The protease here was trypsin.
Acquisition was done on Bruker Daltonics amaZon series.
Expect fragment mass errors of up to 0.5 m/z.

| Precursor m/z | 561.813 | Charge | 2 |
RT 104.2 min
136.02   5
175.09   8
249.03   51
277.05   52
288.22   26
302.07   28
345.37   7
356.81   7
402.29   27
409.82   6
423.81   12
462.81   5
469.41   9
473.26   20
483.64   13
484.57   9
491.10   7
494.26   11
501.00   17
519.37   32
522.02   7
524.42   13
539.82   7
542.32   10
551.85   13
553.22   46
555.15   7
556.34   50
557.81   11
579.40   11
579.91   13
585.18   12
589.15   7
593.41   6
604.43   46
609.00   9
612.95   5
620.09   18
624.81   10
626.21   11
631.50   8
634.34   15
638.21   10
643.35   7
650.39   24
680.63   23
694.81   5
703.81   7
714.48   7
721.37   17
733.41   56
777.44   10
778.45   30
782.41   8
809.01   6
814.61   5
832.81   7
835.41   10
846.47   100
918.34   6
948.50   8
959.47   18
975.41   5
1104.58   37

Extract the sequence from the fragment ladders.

The uncharged mass of the precursor at m/z 561.813 (2+) is 1121.611 Da.

y ions: C-terminus first, starting mass water plus a proton (19.018):
y1 175.09: +156.07 = R
y2 288.22: +113.13 = L/I
y3 402.29: +114.07 = N
y4 473.26: +70.97 = A
y5 604.43: +131.17 = M
y6 733.41: +128.98 = E
y7 846.47: +113.06 = L/I
y8 959.47: +113.00 = L/I
Spacing between the final y ion and MH+: 163.15 = Y

b-ion series, N-terminus onward, starting at 1.007 (a proton):
b2 277.05: +276.04 = possibly E + F, or E + M(+15.99), or L/I + Y
b4 519.37: +242.32 = possibly E + L/I, or K/Q + N
b5 650.39: +131.02 = M
b6 721.37: +70.98 = A
b7 835.41: +114.04 = N
b8 948.50: +113.09 = L/I
From the final b ion to the full peptide (MH+, water subtracted): 156.11 = R

Result: YLLEMANIR, 1121.590 Da (calculated). The ladders do not distinguish L from I.

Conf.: 99%
Fragment ions:
175.09: y1
249.03: a2
277.05: b2
288.22: y2
402.29: y3
423.81: y7++
473.26: y4
519.37: b4
553.22: p-H2O++
604.43: y5
650.39: b5
721.37: b6
733.41: y6
835.41: b7
846.47: y7
948.50: b8
959.47: y8